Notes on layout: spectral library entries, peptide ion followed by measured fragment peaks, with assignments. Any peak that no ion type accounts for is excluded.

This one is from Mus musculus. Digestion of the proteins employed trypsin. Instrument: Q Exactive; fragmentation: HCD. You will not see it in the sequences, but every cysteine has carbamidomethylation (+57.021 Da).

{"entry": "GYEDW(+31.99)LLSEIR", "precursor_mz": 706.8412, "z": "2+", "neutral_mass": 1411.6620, "mz": [102.055, 136.075, 175.119, 193.097, 217.083, 221.092, 288.203, 350.131, 417.245, 504.277, 617.360, 730.447, 931.482, 948.513, 1063.542, 1192.582], "RelativeIntensity": [6, 29, 18, 100, 3, 47, 28, 10, 13, 73, 62, 26, 10, 16, 47, 41], "label": ["Imm-E", "Imm-Y", "y1", "a2", "internal SE", "b2", "y2", "b3", "y3", "y4", "y5", "y6", "y7-17", "y7", "y8", "y9"]}
Estimated probability: 0.90